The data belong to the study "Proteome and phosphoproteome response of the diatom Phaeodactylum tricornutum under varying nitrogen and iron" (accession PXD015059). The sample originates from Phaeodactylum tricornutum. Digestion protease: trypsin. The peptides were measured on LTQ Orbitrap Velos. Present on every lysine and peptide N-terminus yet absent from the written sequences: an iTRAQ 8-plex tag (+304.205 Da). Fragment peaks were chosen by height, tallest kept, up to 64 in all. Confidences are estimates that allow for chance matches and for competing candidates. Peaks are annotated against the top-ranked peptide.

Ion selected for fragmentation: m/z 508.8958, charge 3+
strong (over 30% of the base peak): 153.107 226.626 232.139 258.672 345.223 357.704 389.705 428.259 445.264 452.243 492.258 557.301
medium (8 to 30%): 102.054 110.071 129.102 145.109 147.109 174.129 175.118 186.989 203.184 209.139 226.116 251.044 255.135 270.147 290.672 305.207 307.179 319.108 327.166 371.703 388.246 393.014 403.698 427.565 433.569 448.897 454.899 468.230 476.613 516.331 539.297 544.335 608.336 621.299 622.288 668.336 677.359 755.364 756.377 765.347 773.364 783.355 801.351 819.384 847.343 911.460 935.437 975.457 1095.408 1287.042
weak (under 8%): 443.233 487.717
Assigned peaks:
imm. E	102.054
y1	175.118
y2	232.139
y3	345.223
y4-CH4SO	428.259
b1	452.243
y4	492.258
b3-CH4SO	544.335
y5-CH4SO	557.301
b3	608.336
y5	621.299
b4-H3PO4	677.359
b6-H3PO4	935.437
y9-H3PO4	975.457
Top candidate: M[+15.9949]GVS[+79.9663]EEM[+15.9949]LGR
Probability correct: 99%
Competing matches: none in contention
Mods: oxidation on M1, phosphorylation on S4 and oxidation on M7 | Elemental formula: C51[13C]7H102N16[15N]O24PS2 | Explained intensity: 31% | Backbone bonds with an ion: 7 of 9 | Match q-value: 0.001 | Taxon: Phaeodactylum tricornutum | Order not shown by the fragments: G2-V3, S4-E5